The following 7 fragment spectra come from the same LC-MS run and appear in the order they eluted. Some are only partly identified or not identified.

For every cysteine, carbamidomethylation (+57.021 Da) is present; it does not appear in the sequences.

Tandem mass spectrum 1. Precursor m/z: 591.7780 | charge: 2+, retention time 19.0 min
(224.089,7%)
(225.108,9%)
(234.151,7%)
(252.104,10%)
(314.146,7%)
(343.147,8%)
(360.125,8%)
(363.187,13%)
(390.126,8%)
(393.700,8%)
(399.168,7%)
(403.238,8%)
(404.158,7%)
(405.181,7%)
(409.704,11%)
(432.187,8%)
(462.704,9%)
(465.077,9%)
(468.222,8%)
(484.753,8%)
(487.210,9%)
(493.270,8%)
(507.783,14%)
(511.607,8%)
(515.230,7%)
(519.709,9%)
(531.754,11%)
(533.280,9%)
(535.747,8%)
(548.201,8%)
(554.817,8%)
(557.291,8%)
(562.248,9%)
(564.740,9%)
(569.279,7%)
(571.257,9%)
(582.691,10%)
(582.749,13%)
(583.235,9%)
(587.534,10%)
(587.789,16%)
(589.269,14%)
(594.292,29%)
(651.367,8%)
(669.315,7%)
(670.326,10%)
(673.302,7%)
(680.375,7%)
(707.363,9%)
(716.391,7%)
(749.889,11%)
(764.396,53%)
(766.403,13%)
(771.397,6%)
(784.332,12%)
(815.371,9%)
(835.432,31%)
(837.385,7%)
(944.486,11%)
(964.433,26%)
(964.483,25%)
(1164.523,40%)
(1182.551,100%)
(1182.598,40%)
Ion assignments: 1182.551 [parent], 764.396 [y8], 835.432 [y9], 594.292 [y6], 964.483 [y10], 589.269 [b6], 409.704 [y9-NH3++], 571.257 [b6-H2O], 707.363 [y7]
Ranked matches:
  SMEAGIGVM(+15.99)GSK [good]

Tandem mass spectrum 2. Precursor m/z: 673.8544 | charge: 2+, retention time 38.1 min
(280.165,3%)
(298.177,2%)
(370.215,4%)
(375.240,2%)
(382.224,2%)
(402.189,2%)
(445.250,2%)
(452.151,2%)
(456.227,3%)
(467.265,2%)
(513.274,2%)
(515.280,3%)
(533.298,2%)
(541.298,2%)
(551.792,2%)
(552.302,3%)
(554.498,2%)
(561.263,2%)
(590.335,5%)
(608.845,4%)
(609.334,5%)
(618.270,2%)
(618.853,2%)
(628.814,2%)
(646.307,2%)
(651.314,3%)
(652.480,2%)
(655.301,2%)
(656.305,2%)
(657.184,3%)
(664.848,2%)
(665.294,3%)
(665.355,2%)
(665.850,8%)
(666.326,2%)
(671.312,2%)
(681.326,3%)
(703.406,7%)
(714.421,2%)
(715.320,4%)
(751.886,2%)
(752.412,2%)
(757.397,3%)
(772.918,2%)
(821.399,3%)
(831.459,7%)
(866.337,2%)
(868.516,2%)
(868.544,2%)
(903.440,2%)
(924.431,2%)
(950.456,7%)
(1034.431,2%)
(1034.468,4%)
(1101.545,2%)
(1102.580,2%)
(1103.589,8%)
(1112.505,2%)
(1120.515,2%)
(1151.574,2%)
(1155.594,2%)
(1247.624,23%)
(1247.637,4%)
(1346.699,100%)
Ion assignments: 1346.699 [parent], 831.459 [y8], 703.406 [y7], 590.335 [y6], 757.397 [b7], 533.298 [y5], 375.240 [y3], 665.355 [parent-NH3++], 1155.594 [b12-NH3], 551.792 [y11++], 1102.580 [y11], 664.848 [parent-H2O++]
Ranked matches:
  MLN(+0.98)GVQLGGTTVR [tentative]

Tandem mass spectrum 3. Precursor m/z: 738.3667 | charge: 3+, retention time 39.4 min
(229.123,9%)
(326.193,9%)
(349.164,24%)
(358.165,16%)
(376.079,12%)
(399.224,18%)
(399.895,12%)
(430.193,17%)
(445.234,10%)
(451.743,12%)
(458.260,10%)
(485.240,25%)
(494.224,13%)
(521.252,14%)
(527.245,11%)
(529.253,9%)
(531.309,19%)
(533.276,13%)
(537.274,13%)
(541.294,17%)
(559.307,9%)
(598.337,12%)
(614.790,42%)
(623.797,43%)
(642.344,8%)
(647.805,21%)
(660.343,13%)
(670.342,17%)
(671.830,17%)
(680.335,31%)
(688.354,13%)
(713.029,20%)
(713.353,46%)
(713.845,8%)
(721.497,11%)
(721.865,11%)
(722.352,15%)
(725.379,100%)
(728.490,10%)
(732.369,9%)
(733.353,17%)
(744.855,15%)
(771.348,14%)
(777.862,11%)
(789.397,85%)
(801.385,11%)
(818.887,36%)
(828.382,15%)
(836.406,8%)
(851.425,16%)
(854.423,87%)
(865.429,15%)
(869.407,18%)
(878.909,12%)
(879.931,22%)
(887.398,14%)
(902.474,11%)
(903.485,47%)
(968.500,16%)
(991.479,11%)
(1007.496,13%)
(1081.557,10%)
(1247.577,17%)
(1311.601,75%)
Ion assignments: 725.379 [y6], 854.423 [y7], 789.397 [b7], 1311.601 [y11], 623.797 [b11++], 614.790 [b11-H2O++], 818.887 [y14-H2O++], 680.335 [b12++], 531.309 [a5], 869.407 [y15-H2O++], 541.294 [b5-H2O], 865.429 [b15++], 744.855 [b13++], 451.743 [b8++], 902.474 [b8], 458.260 [b4], 1081.557 [y9], 559.307 [b5], 732.369 [parent-H2O+++], 642.344 [b6-H2O], 836.406 [y7-H2O]
Ranked matches:
  SKELTTEIDN(+0.98)NIEQISSYK [good]
  SKELTTEIDNN(+0.98)IEQISSYK [speculative]
Protein: Keratin, type I cytoskeletal 10 (KRT10, P13645)

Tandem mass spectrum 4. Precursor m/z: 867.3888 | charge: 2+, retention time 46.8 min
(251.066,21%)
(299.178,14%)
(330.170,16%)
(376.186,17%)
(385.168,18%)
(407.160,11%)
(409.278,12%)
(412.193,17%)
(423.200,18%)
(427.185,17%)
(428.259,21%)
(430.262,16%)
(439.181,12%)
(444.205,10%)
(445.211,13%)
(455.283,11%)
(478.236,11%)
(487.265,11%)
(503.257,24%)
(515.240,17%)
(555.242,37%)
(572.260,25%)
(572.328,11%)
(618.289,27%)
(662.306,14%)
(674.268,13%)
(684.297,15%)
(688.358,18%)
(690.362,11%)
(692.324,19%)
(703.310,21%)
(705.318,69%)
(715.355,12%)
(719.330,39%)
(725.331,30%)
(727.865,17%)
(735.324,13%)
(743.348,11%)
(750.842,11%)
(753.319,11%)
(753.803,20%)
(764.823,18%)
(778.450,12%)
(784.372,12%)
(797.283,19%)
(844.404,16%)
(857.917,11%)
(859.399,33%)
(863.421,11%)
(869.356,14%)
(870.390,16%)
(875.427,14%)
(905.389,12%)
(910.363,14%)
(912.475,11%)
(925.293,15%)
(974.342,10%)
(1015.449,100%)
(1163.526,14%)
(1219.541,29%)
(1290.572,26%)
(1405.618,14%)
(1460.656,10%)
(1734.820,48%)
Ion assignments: 1015.449 [y8], 705.318 [y6], 719.330 [b7], 555.242 [b6-NH3], 1219.541 [y10], 618.289 [y5], 1290.572 [y11], 572.260 [b6], 503.257 [y4], 423.200 [internal AGFF], 427.185 [b4-NH3], 515.240 [b5], 330.170 [b3], 750.842 [y13-NH3++], 444.205 [b4]
Ranked matches:
  SEINAGFFYSN(+0.98)AEQR [good]

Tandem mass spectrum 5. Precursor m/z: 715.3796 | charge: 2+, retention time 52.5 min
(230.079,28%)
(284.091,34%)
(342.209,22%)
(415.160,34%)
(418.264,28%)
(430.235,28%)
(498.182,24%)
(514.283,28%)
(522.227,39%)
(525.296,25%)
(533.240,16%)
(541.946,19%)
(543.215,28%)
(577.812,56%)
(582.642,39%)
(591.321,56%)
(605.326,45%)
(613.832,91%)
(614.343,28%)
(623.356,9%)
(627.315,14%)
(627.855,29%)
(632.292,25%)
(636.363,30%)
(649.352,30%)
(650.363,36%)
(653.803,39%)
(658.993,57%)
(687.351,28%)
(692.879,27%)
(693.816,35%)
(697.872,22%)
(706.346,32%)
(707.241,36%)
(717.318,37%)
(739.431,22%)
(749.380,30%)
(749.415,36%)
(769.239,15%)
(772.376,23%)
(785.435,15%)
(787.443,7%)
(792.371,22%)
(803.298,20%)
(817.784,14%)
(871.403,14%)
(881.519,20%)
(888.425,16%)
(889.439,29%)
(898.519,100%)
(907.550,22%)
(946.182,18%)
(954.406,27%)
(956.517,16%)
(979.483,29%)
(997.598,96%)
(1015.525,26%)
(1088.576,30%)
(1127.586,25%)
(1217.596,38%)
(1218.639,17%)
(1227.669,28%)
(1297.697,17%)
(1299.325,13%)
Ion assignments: 898.519 [b8], 997.598 [b9], 613.832 [b11++], 605.326 [b11-NH3++], 1217.596 [y11], 415.160 [y4-H2O], 649.352 [b12++], 1088.576 [y10], 342.209 [b3], 1297.697 [b12], 888.425 [y8], 785.435 [b7], 871.403 [y8-NH3], 627.315 [y6-H2O]
Ranked matches:
  VLESIKDLVNDAN [firm]
Protein: Proliferating cellular nuclear antigen 1 (PCNA, Q9M7Q7)

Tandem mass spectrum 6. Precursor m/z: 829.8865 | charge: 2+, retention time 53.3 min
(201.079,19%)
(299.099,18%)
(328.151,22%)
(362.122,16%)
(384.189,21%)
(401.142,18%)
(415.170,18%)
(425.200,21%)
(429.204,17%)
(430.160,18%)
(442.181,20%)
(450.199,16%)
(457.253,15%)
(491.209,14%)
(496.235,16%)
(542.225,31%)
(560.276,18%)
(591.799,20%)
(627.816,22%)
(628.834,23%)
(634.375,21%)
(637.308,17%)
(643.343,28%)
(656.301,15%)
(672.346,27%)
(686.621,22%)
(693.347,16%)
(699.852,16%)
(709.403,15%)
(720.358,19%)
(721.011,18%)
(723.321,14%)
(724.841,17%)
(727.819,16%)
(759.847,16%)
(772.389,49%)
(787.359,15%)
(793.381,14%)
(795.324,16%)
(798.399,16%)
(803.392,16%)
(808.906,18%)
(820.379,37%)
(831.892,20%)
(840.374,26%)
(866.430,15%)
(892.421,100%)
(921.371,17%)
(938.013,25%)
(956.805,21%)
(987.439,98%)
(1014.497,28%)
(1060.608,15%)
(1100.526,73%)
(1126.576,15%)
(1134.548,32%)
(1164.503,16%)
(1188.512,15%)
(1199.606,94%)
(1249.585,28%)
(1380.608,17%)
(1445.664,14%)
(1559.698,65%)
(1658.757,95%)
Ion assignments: 987.439 [y8], 1199.606 [y10], 1100.526 [y9], 1559.698 [y13], 542.225 [b5-NH3], 672.346 [b6], 840.374 [y7], 425.200 [y3], 591.799 [y10-NH3++], 442.181 [b4-H2O], 1380.608 [b12-NH3], 1445.664 [y12], 723.321 [y12++]
Ranked matches:
  VNN(+0.98)MVLFDQATYDK [fair]
  VN(+0.98)NMVLFDQATYDK [speculative]

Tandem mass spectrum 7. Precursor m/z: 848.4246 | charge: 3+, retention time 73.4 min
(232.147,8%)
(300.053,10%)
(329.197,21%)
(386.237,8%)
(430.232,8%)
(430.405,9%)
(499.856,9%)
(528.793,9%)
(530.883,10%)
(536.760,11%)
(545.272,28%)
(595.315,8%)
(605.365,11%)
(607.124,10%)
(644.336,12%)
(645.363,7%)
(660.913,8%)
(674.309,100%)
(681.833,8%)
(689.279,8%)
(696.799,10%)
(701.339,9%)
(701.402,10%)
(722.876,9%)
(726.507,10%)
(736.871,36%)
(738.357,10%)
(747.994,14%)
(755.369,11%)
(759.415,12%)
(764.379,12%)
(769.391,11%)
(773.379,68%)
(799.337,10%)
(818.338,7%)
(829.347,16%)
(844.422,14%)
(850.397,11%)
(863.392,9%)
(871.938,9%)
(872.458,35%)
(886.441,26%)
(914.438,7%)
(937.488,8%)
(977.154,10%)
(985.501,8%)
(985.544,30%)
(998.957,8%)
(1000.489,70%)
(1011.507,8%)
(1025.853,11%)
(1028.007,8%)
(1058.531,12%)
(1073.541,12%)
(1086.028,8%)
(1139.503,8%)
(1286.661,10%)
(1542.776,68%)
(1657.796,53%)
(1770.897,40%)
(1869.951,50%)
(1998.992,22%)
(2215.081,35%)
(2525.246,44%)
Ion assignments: nothing assigned
Ranked matches: not identified

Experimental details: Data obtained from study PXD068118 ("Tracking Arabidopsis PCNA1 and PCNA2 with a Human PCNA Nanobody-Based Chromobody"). This sample is of Arabidopsis thaliana origin. Conditions of this sample: material: flower buds; genotype: pPCNA1-PCNA1-TagRFP expressing; treatment: pull-down with RFP-Trap; extract: formaldehyde cross-linked RFP-Trap immunoprecipitate. enzyme=trypsin. The experiment used timsTOF Pro 2 as its mass spectrometer.